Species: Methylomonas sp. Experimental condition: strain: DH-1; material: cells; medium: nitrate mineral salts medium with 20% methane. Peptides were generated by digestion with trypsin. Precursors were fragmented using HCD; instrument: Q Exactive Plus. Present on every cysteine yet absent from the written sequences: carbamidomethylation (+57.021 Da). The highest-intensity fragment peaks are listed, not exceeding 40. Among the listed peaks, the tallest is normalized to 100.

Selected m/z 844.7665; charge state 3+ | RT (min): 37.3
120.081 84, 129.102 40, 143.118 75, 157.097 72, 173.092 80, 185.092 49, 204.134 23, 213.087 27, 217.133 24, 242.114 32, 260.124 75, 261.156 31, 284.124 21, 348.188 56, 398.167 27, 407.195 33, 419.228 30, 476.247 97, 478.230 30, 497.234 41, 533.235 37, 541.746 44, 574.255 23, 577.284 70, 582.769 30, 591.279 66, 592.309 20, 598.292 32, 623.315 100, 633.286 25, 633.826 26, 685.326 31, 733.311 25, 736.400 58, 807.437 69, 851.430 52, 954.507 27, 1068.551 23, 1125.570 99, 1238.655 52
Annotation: 204.134 y2 +GK, 261.156 y3 +G, 348.188 y4 +S, 419.228 y5 +A, 476.247 y6 +G, 623.315 y7 +F, 736.400 y8 +L, 807.437 y9 +A, 954.507 y10 +F, 1068.551 y11 +N, 1125.570 y12 +G, 1238.655 y13 +I, 185.092 b2 +SP, 242.114 b3 +G, 685.326 b8, 541.746 b12^2, 591.279 b13^2 +V, 129.102 y1-18, 533.235 b12-17^2, 582.769 b13-17^2, 157.097 a2, 284.124 internal PGE, 398.167 internal PGEN, 497.234 internal PGENV, 120.081 F immonium
Assignment: SPGGGSNKPGENVLIGNFALFGASGGK
Reliability: high, 99%
Mass error: +0.3 ppm
Explained intensity: 67%
Bonds covered: 17 of 26
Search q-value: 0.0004
Measured neutral mass: 2531.278 Da
Order taken from the database: S1-P2, G4-K8, P9-N12, G26-K27